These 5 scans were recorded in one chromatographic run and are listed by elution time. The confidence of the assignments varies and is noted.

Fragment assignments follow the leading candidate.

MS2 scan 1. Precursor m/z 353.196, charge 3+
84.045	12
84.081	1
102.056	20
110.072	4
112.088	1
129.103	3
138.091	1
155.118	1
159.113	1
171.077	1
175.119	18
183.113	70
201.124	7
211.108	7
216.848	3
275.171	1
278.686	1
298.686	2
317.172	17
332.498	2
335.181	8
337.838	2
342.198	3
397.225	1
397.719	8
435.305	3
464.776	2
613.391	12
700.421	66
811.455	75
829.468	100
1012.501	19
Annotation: [(175.119, "y1"), (278.686, "y4^2"), (613.391, "y5"), (700.421, "y6"), (829.468, "y7"), (464.776, "y8^2"), (298.686, "y5-NH3^2"), (342.198, "y6-NH3^2"), (811.455, "y7-H2O"), (211.108, "b2-H2O"), (102.056, "a1"), (201.124, "a2"), (84.045, "immonium E-H2O"), (84.081, "immonium K-NH3"), (112.088, "immonium R-NH3")]
First choice: EVESGPRKR (strong)
PTMs: none
Measured neutral mass: 1056.566 Da

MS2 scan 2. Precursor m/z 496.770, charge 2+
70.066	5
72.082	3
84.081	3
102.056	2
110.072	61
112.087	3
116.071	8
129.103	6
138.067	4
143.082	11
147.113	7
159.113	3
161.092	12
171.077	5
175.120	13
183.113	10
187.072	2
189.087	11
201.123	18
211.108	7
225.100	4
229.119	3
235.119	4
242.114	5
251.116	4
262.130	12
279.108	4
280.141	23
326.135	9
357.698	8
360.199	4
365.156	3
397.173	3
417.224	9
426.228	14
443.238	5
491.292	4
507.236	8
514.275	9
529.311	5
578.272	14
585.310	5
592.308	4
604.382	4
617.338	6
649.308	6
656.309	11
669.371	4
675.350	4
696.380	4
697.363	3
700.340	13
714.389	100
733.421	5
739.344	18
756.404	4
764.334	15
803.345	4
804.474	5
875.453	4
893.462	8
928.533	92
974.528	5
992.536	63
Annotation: none made
First choice: no confident match
Measured neutral mass: 991.525 Da

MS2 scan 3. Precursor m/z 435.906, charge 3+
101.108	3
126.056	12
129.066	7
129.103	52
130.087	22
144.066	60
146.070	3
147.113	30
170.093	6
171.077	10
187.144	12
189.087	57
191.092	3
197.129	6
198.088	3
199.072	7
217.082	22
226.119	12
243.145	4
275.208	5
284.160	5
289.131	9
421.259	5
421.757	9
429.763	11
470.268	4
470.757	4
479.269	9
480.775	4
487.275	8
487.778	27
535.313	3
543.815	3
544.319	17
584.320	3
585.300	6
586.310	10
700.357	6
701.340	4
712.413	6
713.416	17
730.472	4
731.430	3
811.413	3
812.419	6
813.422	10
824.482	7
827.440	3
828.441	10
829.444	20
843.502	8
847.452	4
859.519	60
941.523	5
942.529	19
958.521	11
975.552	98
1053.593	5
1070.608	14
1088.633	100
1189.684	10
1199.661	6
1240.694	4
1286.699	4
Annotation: none made
First choice: unidentified
Measured neutral mass: 1304.696 Da

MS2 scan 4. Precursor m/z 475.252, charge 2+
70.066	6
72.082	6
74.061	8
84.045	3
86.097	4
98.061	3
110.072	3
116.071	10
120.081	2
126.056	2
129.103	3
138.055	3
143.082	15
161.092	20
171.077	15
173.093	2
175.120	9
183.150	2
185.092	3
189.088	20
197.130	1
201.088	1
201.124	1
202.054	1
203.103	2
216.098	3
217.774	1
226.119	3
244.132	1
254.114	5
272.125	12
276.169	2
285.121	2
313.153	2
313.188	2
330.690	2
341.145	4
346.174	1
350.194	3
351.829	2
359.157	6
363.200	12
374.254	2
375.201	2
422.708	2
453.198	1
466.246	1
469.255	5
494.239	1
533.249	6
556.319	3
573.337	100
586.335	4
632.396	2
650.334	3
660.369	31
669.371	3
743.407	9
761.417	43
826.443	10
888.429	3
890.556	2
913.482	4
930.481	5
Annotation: [(175.120, "y1"), (276.169, "y2"), (363.200, "y3"), (573.337, "y5"), (660.369, "y6"), (330.690, "y6^2"), (761.417, "y7"), (189.088, "b2"), (346.174, "y3-NH3"), (556.319, "y5-NH3"), (743.407, "y7-H2O"), (171.077, "b2-H2O"), (272.125, "b3-H2O"), (359.157, "b4-H2O"), (161.092, "a2"), (466.246, "parent-H2O^2"), (185.092, "internal SP"), (201.124, "internal IS"), (203.103, "internal TT"), (70.066, "immonium P"), (74.061, "immonium T"), (86.097, "immonium L/I")]
First choice: STTSPISTR (strong)
PTMs: none
Measured neutral mass: 948.489 Da

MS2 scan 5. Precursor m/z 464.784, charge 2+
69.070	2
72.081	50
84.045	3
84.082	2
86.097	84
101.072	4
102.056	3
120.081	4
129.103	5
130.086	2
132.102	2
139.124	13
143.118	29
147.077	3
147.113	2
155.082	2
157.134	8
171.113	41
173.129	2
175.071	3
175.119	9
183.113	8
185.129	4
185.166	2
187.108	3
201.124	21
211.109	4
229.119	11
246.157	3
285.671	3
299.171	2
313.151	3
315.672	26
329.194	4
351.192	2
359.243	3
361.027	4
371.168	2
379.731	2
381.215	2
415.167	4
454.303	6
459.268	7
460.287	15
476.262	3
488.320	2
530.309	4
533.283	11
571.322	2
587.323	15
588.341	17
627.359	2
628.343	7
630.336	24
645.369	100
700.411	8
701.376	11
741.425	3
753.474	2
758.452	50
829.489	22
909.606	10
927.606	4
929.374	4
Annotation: [(175.119, "y1"), (246.157, "y2"), (359.243, "y3"), (460.287, "y4"), (588.341, "y5"), (645.369, "y6"), (758.452, "y7"), (379.731, "y7^2"), (829.489, "y8"), (171.113, "b2"), (571.322, "y5-NH3"), (285.671, "y5-H2O^2"), (627.359, "y6-H2O"), (628.343, "y6-NH3"), (741.425, "y7-NH3"), (143.118, "a2"), (157.134, "internal AI-CO"), (185.129, "internal AI"), (299.171, "internal IGQ"), (72.081, "immonium V"), (84.045, "immonium Q-NH3"), (86.097, "immonium L/I"), (101.072, "immonium Q")]
First choice: VAIGQTLAR (very strong)
PTMs: none
Measured neutral mass: 927.553 Da
Probably co-isolated: EVAPGFGPR/2 at m/z 465.25, with b2 229.119, y3 329.194, y4 476.262, y5 533.283, y6 630.336, y7 701.376

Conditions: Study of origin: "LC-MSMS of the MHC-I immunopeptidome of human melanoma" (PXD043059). Species: Homo sapiens. The study maps the MHC class I immunopeptidome of human melanoma to identify tumor antigens for immunotherapy. HLA class I-bound peptides were immunopurified and sequenced by LC-MS/MS, and the peptides were identified against sample-specific databases built from RNA-sequencing. The deposited runs come from several melanoma samples (cell lines or tumor tissues), each injected once or twice, with no treatment groups. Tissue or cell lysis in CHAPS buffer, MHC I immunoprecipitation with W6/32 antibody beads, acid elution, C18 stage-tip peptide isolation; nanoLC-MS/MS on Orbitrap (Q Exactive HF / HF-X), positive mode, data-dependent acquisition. The peptides went into the measurement without being digested by a protease.